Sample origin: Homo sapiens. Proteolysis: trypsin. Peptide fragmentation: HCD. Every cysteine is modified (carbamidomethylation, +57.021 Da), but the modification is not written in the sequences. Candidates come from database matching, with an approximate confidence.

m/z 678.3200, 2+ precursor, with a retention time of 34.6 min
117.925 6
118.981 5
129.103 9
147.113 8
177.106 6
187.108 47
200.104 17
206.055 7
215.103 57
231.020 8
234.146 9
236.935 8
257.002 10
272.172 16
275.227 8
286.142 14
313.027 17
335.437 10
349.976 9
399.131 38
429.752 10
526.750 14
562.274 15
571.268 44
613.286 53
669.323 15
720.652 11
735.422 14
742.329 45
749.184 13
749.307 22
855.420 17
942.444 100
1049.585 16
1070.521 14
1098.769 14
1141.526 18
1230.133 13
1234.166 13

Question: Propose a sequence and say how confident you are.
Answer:
1) DVAQSLEN[+0.9840]YTSK: confident, 99%

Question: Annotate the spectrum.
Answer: 147.113: y1 +K; 234.146: y2 +S; 613.286: y5 +N[+0.9840]YT; 742.329: y6 +E; 855.420: y7 +L; 942.444: y8 +S; 571.268: y10^2 +AQ; 215.103: b2 +DV; 286.142: b3 +A; 129.103: y1-H2O; 526.750: y9-H2O^2; 562.274: y10-H2O^2; 187.108: a2; 669.323: p-H2O^2; 200.104: internal AQ

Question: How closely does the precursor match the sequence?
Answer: Referenced to the computed m/z of 678.3199, the error is +0.2 ppm.

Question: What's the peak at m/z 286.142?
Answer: The ion b3 gives the peak at m/z 286.142; it corresponds to the first 3 residues (DVA), charge 1+.

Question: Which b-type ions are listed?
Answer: b2 and b3.

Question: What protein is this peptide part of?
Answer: Trafficking protein particle complex subunit 9 (TRAPPC9, Q96Q05), residues 502 to 513.